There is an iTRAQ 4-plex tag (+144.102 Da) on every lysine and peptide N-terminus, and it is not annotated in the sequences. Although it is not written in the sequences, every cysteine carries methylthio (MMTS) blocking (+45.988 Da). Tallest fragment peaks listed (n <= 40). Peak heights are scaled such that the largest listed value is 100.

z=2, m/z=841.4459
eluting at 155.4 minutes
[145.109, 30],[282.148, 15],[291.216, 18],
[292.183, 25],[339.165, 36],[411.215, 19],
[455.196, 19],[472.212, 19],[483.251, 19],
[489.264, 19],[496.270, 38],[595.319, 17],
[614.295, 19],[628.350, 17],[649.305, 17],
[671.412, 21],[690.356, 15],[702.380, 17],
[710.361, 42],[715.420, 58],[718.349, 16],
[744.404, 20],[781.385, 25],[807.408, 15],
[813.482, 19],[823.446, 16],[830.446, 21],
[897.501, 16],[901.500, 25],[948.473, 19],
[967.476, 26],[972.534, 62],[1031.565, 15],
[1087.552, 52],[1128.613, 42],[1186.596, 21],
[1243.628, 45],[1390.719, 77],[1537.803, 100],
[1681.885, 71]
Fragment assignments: y3 (489.26), y5 (715.42), y6 (830.45), y7 (901.50), y8 (972.53), y9 (1087.55), y11 (1243.63), y12 (1390.72), b1 (292.18), b3 (496.27), b5 (710.36), b6 (781.39), b8 (967.48), precursor (1681.89), whole tag (145.11)
Peptide call: FFGVDAADLLWQR, probability 99%
Mods: only the fixed ones; Calculated monoisotopic mass: 1680.8746 Da; Intensity explained: 52%; Cleavages seen: 9 of 12; Precursor neutral mass: 1680.877 Da

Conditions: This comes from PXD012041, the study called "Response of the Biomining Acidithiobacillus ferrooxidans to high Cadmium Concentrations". The sample is from Acidithiobacillus ferrooxidans ATCC 53993. Sample conditions: strain: ATCC 53993; material: cells; itraq mix: control (114), adapted to 100 mM CdSO4 (115), 60 min shock in 75 mM CdSO4 (116). The proteins underwent trypsin digestion. The instrument was TripleTOF 5600.